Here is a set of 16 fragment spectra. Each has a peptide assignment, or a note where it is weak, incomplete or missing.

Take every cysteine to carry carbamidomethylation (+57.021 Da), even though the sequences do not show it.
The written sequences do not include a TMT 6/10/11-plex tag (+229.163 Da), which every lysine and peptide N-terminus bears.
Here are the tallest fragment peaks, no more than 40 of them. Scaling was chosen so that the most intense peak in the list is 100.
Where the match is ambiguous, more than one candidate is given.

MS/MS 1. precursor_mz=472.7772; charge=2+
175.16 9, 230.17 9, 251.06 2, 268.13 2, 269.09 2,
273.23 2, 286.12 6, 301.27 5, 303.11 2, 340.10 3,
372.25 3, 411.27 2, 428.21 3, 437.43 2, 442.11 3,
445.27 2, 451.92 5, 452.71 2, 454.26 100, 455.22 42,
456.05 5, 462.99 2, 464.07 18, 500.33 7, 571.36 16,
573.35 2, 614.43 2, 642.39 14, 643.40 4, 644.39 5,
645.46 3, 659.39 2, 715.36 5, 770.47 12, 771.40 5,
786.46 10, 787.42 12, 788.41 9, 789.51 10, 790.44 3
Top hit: AAQAAQR
Posterior probability: 0.99
PTMs: only the fixed ones
Matched intensity: 33%
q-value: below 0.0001
Fragment matches: 175.16 is y1 | 273.23 is a1 | 286.12 is y2-NH3 | 301.27 is b1 | 303.11 is y2 | 372.25 is b2 | 428.21 is y4-NH3 | 445.27 is y4 | 464.07 is precursor-H2O++ | 500.33 is b3 | 571.36 is b4 | 573.35 is y5 | 642.39 is b5 | 643.40 is b5 iso1 | 644.39 is y6 | 770.47 is b6 | 771.40 is b6 iso1

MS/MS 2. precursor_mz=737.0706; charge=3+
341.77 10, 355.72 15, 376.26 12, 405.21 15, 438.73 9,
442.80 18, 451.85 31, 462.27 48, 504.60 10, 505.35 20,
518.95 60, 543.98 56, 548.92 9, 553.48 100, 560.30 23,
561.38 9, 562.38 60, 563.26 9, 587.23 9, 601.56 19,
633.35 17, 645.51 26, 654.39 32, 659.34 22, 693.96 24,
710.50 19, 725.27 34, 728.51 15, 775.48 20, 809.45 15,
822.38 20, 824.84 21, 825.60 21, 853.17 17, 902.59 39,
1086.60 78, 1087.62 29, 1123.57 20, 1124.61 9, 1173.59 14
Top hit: SQQHVNLSPSPATQEK
Posterior probability: 0.99
PTMs: only the fixed ones
Matched intensity: 74%
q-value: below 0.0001
Fragment matches: 355.72 is b4++ | 376.26 is y1 | 405.21 is b5++ | 451.85 is y6++ | 462.27 is b6++ | 505.35 is y2 | 518.95 is b7++ | 543.98 is y8++ | 553.48 is b8-H2O++ | 562.38 is b8++ | 587.23 is y9++ | 633.35 is y3 | 645.51 is b10-H2O++ | 654.39 is b10++ | 693.96 is b11-H2O++ | 710.50 is b4 | 809.45 is b5 | 853.17 is b14++ | 902.59 is y6 | 1086.60 is y8 | 1087.62 is y8 iso1 | 1123.57 is b8 | 1124.61 is b8 iso1 | 1173.59 is y9

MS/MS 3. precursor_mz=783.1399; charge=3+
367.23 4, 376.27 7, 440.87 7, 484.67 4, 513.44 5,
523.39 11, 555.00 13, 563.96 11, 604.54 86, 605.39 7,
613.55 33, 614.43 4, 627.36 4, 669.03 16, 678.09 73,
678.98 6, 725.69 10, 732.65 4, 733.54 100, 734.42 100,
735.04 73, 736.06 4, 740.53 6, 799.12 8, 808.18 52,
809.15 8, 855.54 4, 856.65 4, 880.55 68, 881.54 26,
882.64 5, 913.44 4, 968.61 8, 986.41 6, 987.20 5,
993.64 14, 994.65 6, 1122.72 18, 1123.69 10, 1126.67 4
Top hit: AVAGVIDLGTVEIFPIFK
Posterior probability: 0.99
PTMs: only the fixed ones
Matched intensity: 84%
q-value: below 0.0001
Fragment matches: 367.23 is y4++ | 376.27 is y1 | 440.87 is y5++ | 513.44 is b9++ | 523.39 is y2 | 555.00 is b10-H2O++ | 563.96 is b10++ | 604.54 is b11-H2O++ | 613.55 is b11++ | 627.36 is b5 | 669.03 is b12-H2O++ | 678.09 is b12++ | 725.69 is b13-H2O++ | 733.54 is y4 | 734.42 is b13++ | 740.53 is b6 | 799.12 is b14-H2O++ | 808.18 is b14++ | 855.54 is b7 | 880.55 is y5 | 881.54 is y5 iso1 | 968.61 is b8 | 993.64 is y6 | 994.65 is y6 iso1 | 1122.72 is y7 | 1123.69 is y7 iso1 | 1126.67 is b10

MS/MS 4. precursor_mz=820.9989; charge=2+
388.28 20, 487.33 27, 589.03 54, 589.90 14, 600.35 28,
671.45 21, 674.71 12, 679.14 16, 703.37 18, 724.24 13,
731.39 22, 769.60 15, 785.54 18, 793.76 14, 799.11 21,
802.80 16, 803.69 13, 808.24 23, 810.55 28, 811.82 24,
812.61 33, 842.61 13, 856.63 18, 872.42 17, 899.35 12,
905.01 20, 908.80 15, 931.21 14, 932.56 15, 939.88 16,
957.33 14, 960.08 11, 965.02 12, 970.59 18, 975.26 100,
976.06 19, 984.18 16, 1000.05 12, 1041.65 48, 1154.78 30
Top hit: SAVLANSPSLLALR
Posterior probability: 0.90
PTMs: only the fixed ones
Matched intensity: 30%
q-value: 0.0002
Fragment matches: 388.28 is b2 | 487.33 is b3 | 600.35 is b4 | 671.45 is b5 | 769.60 is y7 | 785.54 is b6 | 856.63 is y8 | 872.42 is b7 | 970.59 is y9 | 1041.65 is y10 | 1154.78 is y11

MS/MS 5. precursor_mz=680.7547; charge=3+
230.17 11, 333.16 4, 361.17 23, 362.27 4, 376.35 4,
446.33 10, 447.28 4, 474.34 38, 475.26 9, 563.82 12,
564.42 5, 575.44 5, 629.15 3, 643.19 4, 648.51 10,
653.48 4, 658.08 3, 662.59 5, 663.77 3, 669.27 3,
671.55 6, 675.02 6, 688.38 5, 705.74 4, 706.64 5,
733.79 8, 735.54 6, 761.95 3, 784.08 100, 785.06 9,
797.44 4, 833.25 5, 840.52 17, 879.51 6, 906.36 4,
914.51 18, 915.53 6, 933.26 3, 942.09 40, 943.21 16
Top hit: MIPPTKPEIQAK
Posterior probability: 0.99
PTMs: only the fixed ones
Matched intensity: 63%
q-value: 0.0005
Fragment matches: 333.16 is a1 | 361.17 is b1 | 362.27 is b1 iso1 | 376.35 is y1 | 446.33 is a2 | 474.34 is b2 | 475.26 is b2 iso1 | 563.82 is b6++ | 575.44 is y3 | 688.38 is y4 | 733.79 is b9++ | 735.54 is y9++ | 784.08 is y10++ | 797.44 is b10++ | 840.52 is y11++ | 914.51 is y6 | 915.53 is y6 iso1

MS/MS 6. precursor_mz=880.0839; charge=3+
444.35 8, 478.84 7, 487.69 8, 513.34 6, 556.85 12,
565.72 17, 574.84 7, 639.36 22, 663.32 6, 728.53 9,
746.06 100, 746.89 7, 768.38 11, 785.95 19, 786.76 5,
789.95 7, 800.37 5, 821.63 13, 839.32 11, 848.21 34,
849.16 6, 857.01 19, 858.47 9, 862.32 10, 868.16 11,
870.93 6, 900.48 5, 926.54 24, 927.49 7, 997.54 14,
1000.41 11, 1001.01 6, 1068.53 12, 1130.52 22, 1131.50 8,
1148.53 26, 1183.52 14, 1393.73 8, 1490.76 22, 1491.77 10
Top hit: TATCHSSSSPPIDAASAEPYGFR
Posterior probability: 0.99
PTMs: only the fixed ones
Matched intensity: 79%
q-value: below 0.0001
Fragment matches: 444.35 is b6++ | 487.69 is b7++ | 574.84 is b9++ | 639.36 is y5 | 663.32 is b4 | 728.53 is b12++ | 746.06 is y14++ | 768.38 is y6 | 785.95 is b13++ | 800.37 is b5 | 821.63 is b14++ | 839.32 is y7 | 848.21 is b15-H2O++ | 857.01 is b15++ | 900.48 is b16++ | 926.54 is y8 | 927.49 is y8 iso1 | 997.54 is y9 | 1000.41 is b18++ | 1068.53 is y10 | 1130.52 is b20++ or b9-H2O | 1148.53 is b9 | 1183.52 is y11 | 1393.73 is y13 | 1490.76 is y14 | 1491.77 is y14 iso1

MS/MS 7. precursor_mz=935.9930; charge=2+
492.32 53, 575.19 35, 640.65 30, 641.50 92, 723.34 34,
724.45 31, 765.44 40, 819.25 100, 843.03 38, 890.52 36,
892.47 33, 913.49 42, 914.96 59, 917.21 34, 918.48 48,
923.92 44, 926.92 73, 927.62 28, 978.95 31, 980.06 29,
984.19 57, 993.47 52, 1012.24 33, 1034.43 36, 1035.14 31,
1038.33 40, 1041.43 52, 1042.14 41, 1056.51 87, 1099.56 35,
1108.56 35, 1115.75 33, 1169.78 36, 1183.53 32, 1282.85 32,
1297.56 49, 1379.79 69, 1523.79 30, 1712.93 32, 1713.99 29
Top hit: FDLCLTEQQMK
Posterior probability: 0.98
PTMs: only the fixed ones
Matched intensity: 20%
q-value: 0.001
Fragment matches: 492.32 is b2 | 765.44 is b4 | 892.47 is y5 | 926.92 is precursor-H2O++ | 993.47 is y6 | 1108.56 is b7 | 1379.79 is y9

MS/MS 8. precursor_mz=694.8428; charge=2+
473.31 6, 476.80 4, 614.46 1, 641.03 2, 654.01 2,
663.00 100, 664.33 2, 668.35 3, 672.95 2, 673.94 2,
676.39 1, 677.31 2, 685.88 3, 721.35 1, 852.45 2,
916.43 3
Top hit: QDM[Oxidation]TPGGGPGAR
Posterior probability: 0.60
Other possibilities: anything else, 0.40
Fragment matches: 473.31 is b2 | 668.35 is y8 | 685.88 is precursor-H2O++ | 721.35 is b4 | 916.43 is y10

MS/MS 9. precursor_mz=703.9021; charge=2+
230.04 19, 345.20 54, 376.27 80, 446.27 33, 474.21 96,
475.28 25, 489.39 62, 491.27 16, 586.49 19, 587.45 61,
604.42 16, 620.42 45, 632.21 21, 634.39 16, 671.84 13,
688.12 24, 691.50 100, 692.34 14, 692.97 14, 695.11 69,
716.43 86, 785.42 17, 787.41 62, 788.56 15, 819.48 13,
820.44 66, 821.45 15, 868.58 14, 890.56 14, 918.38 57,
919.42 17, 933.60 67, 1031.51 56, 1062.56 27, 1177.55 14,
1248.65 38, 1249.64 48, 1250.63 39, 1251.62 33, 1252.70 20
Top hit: DEIEAMIK
Posterior probability: 0.99
PTMs: only the fixed ones
Matched intensity: 73%
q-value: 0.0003
Fragment matches: 345.20 is b1 | 376.27 is y1 | 446.27 is a2 | 474.21 is b2 | 475.28 is b2 iso1 | 489.39 is y2 | 587.45 is b3 | 620.42 is y3 | 691.50 is y4 | 692.34 is y4 iso1 | 695.11 is precursor-H2O++ | 716.43 is b4 | 787.41 is b5 | 788.56 is b5 iso1 | 820.44 is y5 | 821.45 is y5 iso1 | 918.38 is b6 | 919.42 is b6 iso1 | 933.60 is y6 | 1031.51 is b7 | 1062.56 is y7

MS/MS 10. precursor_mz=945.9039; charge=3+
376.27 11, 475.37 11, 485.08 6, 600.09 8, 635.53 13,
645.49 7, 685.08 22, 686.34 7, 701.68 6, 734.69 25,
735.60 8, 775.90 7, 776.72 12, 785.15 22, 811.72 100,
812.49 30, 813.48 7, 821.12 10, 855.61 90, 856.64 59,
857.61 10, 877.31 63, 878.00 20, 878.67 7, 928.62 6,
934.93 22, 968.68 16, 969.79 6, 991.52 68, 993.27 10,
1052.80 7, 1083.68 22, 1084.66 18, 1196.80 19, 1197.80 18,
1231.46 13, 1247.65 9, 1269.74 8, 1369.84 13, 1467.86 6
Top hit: VGEAVQNTLGAVVTAIDIPLGLVK
Posterior probability: 0.99
PTMs: only the fixed ones
Matched intensity: 77%
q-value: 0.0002
Fragment matches: 376.27 is y1 | 475.37 is y2 | 485.08 is y7++ | 600.09 is b10++ | 635.53 is b11++ | 645.49 is y4 | 685.08 is b12++ or y11++ | 734.69 is y12++ or b13++ | 775.90 is b14-H2O++ | 785.15 is b14++ | 811.72 is b15-H2O++ | 813.48 is b6 | 855.61 is y6 | 856.64 is y6 iso1 | 877.31 is b16++ | 934.93 is b17++ | 968.68 is y7 | 969.79 is y7 iso1 | 991.52 is b18++ | 1083.68 is y8 | 1084.66 is y8 iso1 | 1196.80 is y9 | 1269.74 is b11

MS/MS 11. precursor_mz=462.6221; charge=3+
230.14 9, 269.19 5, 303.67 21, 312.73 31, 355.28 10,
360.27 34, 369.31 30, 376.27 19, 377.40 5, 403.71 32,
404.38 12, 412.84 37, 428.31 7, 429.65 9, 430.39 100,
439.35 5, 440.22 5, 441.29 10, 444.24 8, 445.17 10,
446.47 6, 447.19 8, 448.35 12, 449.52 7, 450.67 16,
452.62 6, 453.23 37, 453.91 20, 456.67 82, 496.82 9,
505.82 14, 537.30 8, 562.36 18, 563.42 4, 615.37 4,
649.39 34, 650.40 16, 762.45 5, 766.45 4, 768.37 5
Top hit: LGHSLSVSK
Posterior probability: 0.99
PTMs: only the fixed ones
Matched intensity: 62%
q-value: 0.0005
Fragment matches: 269.19 is b3++ | 303.67 is b4-H2O++ | 312.73 is b4++ | 360.27 is b5-H2O++ | 369.31 is b5++ | 376.27 is y1 | 377.40 is y1 iso1 | 403.71 is b6-H2O++ | 412.84 is b6++ | 453.23 is b7-H2O++ | 456.67 is precursor-H2O+++ | 496.82 is b8-H2O++ | 505.82 is b8++ | 537.30 is b3 | 562.36 is y3 | 563.42 is y3 iso1 | 649.39 is y4 | 650.40 is y4 iso1 | 762.45 is y5

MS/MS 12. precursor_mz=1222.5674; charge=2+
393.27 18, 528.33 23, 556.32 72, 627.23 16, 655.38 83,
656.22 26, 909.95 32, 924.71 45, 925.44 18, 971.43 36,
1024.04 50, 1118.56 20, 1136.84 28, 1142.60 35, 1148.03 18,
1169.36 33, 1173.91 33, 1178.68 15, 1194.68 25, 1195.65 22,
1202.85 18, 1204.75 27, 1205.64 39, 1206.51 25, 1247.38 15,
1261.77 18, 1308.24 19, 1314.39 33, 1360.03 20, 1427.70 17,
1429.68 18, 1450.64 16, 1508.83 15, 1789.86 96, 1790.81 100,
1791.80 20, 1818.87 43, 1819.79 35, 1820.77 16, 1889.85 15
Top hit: YYVPSYEEVMNTNYSEAR
Posterior probability: 0.90
PTMs: only the fixed ones
Matched intensity: 35%
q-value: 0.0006
Fragment matches: 393.27 is b1 | 528.33 is a2 | 556.32 is b2 | 627.23 is a3 | 655.38 is b3 | 656.22 is b3 iso1 | 1789.86 is y15 | 1790.81 is y15 iso1

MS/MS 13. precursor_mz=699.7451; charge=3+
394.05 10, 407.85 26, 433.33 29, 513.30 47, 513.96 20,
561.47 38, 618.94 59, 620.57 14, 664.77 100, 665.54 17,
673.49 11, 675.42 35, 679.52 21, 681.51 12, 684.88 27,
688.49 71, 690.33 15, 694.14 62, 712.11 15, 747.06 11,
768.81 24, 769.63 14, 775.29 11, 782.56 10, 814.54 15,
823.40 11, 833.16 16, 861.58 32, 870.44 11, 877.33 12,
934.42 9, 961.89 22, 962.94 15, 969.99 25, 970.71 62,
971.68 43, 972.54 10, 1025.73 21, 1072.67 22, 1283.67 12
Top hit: NLKPNPNWNQGK
Posterior probability: 0.99
PTMs: only the fixed ones
Matched intensity: 44%
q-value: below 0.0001
Fragment matches: 407.85 is b3++ | 433.33 is y2 | 513.30 is b5++ | 561.47 is y3 | 618.94 is b7++ | 675.42 is y4 | 694.14 is precursor-H2O+++ | 712.11 is b8++ | 768.81 is b9++ | 814.54 is b3 | 833.16 is b10++ | 861.58 is y5 | 1025.73 is b5 | 1072.67 is y7 | 1283.67 is y9

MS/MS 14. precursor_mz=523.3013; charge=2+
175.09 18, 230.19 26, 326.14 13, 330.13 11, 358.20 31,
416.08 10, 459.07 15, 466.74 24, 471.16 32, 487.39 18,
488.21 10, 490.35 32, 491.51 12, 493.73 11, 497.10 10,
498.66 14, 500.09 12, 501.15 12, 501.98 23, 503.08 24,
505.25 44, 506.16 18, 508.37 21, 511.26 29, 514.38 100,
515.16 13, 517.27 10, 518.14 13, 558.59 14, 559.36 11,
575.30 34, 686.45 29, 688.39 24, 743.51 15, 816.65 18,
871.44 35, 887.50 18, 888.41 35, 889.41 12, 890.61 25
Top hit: QISQGQR
Posterior probability: 0.99
PTMs: only the fixed ones
Matched intensity: 36%
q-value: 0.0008
Fragment matches: 175.09 is y1 | 358.20 is b1 | 471.16 is b2 or y4-NH3 | 514.38 is precursor-H2O++ | 575.30 is y5 | 686.45 is b4 | 688.39 is y6 | 743.51 is b5 | 871.44 is b6

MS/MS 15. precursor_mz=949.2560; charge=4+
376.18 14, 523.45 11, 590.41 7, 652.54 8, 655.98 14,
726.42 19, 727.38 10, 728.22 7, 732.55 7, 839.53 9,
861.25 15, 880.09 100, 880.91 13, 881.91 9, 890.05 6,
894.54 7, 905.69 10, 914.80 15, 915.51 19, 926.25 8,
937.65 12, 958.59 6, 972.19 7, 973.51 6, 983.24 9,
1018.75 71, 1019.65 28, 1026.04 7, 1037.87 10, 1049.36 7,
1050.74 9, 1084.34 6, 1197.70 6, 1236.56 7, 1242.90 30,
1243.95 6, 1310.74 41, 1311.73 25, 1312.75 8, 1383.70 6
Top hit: DFGSIFSTLLPGANAMLAPPEGQTVLDGLEFK
Posterior probability: 0.90
PTMs: only the fixed ones
Matched intensity: 63%
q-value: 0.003
Fragment matches: 376.18 is y1 | 523.45 is y2 | 652.54 is y3 | 861.25 is b15++ | 880.09 is y14++ | 915.51 is y15++ | 937.65 is y6 | 972.19 is y16++ | 983.24 is b17++ | 1018.75 is b18++ | 1037.87 is y17++ | 1050.74 is y7 | 1197.70 is b9 | 1242.90 is y22++ | 1310.74 is b10 | 1311.73 is b10 iso1

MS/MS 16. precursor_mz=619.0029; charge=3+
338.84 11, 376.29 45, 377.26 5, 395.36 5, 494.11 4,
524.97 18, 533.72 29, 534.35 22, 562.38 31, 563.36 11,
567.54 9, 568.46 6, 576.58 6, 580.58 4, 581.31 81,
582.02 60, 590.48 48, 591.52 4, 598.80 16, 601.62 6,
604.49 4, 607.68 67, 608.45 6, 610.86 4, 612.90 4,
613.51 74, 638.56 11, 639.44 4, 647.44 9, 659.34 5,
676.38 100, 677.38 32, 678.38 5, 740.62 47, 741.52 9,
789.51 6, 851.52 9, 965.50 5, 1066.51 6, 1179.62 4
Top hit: NLCYANTINWK
Posterior probability: 0.99
PTMs: only the fixed ones
Matched intensity: 63%
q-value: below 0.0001
Fragment matches: 338.84 is y3++ | 376.29 is y1 | 377.26 is y1 iso1 | 395.36 is y4++ | 524.97 is b7-H2O++ | 533.72 is b7++ | 562.38 is y2 | 563.36 is y2 iso1 | 581.31 is b8-H2O++ | 590.48 is b8++ | 610.86 is y8-H2O++ | 638.56 is b9-H2O++ | 647.44 is b9++ | 659.34 is y3-NH3 | 676.38 is y3 | 677.38 is y3 iso1 | 740.62 is b10++ | 789.51 is y4 | 851.52 is b5 | 965.50 is b6 | 1066.51 is b7 | 1179.62 is b8

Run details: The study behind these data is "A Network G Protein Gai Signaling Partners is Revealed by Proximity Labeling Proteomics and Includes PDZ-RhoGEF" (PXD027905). Biological source: Homo sapiens. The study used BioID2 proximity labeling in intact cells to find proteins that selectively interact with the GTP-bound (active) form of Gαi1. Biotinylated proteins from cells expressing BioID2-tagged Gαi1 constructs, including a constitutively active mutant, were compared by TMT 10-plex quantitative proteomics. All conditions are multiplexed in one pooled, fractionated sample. Cleaved with trypsin. These are CID spectra acquired on Orbitrap Fusion. MS2 resolution: low (0.5 m/z tolerance).